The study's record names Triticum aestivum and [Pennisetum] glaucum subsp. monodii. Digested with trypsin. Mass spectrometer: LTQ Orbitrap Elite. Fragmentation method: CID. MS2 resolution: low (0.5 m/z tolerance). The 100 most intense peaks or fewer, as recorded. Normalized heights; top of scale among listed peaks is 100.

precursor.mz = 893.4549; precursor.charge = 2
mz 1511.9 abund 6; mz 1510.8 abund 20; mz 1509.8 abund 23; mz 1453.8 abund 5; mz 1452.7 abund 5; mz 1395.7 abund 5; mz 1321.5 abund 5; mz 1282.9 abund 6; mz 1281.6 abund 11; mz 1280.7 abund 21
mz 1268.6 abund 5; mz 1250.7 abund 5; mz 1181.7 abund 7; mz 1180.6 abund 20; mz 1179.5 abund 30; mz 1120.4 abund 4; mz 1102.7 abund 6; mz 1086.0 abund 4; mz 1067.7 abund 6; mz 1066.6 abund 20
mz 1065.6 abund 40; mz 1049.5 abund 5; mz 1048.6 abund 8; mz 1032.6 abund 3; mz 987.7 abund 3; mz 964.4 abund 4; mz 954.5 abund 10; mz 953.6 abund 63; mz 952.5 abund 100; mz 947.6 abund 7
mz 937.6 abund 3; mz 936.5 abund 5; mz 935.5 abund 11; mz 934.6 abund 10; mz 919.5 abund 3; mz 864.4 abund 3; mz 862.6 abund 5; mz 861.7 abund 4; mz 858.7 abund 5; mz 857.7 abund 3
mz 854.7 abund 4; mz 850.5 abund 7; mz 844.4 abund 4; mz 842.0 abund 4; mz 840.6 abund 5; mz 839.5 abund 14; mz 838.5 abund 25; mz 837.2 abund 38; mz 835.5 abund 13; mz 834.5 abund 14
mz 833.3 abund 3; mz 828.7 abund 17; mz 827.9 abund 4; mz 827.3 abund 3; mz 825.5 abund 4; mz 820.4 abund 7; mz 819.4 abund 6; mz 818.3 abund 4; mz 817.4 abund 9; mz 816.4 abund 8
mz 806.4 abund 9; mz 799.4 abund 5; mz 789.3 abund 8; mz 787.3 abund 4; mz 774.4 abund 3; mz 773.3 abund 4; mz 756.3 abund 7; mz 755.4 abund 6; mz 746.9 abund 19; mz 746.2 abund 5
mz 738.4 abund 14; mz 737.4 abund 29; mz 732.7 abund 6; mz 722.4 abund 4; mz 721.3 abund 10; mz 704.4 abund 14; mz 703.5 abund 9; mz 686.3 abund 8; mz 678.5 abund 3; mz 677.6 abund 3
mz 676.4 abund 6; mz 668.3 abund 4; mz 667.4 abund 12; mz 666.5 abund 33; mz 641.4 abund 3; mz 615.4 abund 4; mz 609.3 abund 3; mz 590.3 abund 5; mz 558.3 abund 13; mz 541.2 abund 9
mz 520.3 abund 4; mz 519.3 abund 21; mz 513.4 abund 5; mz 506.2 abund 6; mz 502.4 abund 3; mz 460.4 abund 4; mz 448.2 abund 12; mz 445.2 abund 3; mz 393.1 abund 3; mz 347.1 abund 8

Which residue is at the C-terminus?
It is lysine (K).

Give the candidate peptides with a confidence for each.
1) IYGGDTNINTAFATSLK, probability 99%

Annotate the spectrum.
347.1 y3+, 448.2 y4+, 502.4 y5-NH3+, 506.2 b5+, 519.3 y5+, 520.3 y5+ isotope, 666.5 y6+, 667.4 y6+ isotope, 704.4 b7-NH3+, 721.3 b7+, 722.4 b7+ isotope, 737.4 y7+, 738.4 y7+ isotope, 755.4 y15++, 806.4 a8+, 816.4 b8-H2O+, 817.4 b8-NH3+, 818.3 b8-NH3+ isotope, 834.5 b8+, 837.2 y16++, 838.5 y8+, 839.5 y8+ isotope, 934.6 y9-H2O+, 935.5 y9-NH3+, 936.5 y9-NH3+ isotope, 952.5 y9+, 953.6 y9+ isotope, 1048.6 y10-NH3+, 1065.6 y10+, 1066.6 y10+ isotope, 1179.5 y11+, 1180.6 y11+ isotope, 1280.7 y12+, 1281.6 y12+ isotope, 1395.7 y13+, 1452.7 y14+, 1453.8 y14+ isotope, 1509.8 y15+, 1510.8 y15+ isotope

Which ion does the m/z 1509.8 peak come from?
It is y15+ at m/z 1509.8: the last 15 residues (GGDTNINTAFATSLK), charge 1+.